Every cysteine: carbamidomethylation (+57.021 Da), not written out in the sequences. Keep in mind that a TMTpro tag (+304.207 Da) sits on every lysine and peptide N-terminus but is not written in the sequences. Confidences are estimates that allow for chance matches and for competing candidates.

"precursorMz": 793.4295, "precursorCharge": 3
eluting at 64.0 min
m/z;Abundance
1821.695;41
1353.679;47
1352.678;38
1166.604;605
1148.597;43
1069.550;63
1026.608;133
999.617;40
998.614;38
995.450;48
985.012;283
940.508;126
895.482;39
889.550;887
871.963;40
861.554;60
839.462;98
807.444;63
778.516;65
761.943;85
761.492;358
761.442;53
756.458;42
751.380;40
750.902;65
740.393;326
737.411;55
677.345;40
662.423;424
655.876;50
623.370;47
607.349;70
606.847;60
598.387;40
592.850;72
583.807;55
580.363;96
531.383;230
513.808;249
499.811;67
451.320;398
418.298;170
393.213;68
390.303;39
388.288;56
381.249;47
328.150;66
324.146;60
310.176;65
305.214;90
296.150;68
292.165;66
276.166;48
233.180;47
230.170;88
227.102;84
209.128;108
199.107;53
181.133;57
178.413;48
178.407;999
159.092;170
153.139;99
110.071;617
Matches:
  LIMVQHWPETVCEK | 90%
Precursor mass error: -4.9 ppm | Bonds covered: 13 of 13 | Protein match: Ribonuclease T2 (RNASET2, O00584) | Residues: 37-50 | Protein's organism: Homo sapiens | Observed mass: 2377.267 Da | Residues whose order the peaks leave open: none
Assignments:
451.32 y1
580.36 y2
740.39 y3
839.46 y4
940.51 y5
1069.55 y6
1166.60 y7
583.81 y7^2
1352.68 y8
418.30 b1
531.38 b2
662.42 b3
761.49 b4
889.55 b5
1026.61 b6
513.81 b6^2
606.85 b7^2
1148.60 y7-18
390.30 a1
861.55 a5
998.61 a6
199.11 int. PE-28
227.10 int. PE
296.15 int. HW-28
324.15 int. HW
328.15 int. PET
110.07 immonium H
159.09 immonium W
305.21 whole tag
607.35 b7^2 M+1
999.62 a6 M+1
1353.68 y8 M+1

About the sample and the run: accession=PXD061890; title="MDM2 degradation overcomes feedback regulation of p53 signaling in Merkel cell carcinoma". The material is from Homo sapiens. Protein digestion was performed with trypsin. The fragmentation method was HCD, and the measurements were made on Orbitrap Fusion Lumos.